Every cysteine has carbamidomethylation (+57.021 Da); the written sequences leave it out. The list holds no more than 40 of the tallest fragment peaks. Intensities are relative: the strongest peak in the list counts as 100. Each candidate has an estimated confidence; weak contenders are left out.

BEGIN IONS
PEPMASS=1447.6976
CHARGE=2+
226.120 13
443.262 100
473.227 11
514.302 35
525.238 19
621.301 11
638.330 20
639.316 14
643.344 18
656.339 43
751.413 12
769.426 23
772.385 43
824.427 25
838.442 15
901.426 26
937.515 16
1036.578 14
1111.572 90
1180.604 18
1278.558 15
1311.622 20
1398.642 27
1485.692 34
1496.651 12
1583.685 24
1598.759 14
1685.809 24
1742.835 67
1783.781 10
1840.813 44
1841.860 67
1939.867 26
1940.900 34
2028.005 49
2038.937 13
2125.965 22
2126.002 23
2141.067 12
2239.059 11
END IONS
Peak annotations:
443.262	y4
514.302	y5 +A
643.344	y6 +E
772.385	y7 +E
901.426	y8 +E
1111.572	y10 +PL
1278.558	y11 +S(ph)
1496.651	y13 +SM
1583.685	y14 +S
1783.781	y16 +SL
1840.813	y17 +G
1939.867	y18 +V
2038.937	y19 +V
2125.965	y20 +S
2239.059	y21 +I
656.339	b7
769.426	b8 +I
1180.604	y11-H3PO4
1311.622	y12-H3PO4
1398.642	y13-H3PO4
1485.692	y14-H3PO4
1598.759	y15-H3PO4
1685.809	y16-H3PO4
1742.835	y17-H3PO4
1841.860	y18-H3PO4
2028.005	y20-H3PO4
2141.067	y21-H3PO4
638.330	b7-H2O
639.316	b7-NH3
751.413	b8-H2O
838.442	b9-H2O
937.515	b10-H2O
1036.578	b11-H2O
226.120	int PQ
ID: LSAQGQAISVVGSLSSMS(ph)PLEEEAPQAK 0.99
Monoisotopic mass: 2893.3780 Da
Share of listed intensity explained: 89%
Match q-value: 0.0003
Species: Homo sapiens
Precursor neutral mass: 2893.381 Da

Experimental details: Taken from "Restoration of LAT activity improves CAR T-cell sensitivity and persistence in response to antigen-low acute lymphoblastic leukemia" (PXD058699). Sample species: Homo sapiens. Peptides were generated by digestion with trypsin. Source instrument: Q Exactive HF-X. Fragment m/z values are singly charged equivalents where a charge could be assigned, and as recorded otherwise.